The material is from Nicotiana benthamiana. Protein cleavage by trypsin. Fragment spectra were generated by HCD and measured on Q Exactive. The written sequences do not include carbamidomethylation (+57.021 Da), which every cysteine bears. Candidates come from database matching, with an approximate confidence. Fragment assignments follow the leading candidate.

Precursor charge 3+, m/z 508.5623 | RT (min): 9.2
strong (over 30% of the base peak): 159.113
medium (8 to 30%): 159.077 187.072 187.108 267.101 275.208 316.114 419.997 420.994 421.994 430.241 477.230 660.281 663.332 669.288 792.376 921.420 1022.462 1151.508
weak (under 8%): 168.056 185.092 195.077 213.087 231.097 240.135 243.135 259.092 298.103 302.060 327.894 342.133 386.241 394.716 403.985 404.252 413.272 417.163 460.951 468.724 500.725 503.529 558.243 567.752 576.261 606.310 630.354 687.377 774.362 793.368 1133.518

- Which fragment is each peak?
  y_2	275.21
y_3	404.25
y_5	606.31
y_6	663.33
y_7	792.38
y_8	921.42
y_9	1022.46
y_10	1151.51
y_10^2+	576.26
y_12^2+	669.29
b_2	187.11
y_3-H2O	386.24
y_7-H2O	774.36
y_10-NH3^2+	567.75
y_12-H2O^2+	660.28
a_2	159.11
internal GE-CO	159.08
internal GE	187.07
internal ET-H2O	213.09
internal ET	231.10
internal EE	259.09
internal GEE-H2O	298.10
internal GEE	316.11
internal GEET	417.16

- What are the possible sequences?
  SVGEETEEGSDEKK
Probability: 99%

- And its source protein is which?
  Probable methyltransferase PMT26 (LOC104221745, A0A1U7VTF5, Nicotiana sylvestris), residues 180 to 193 (shared; other genes: 1).

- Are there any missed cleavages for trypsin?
  missed=1; after K13.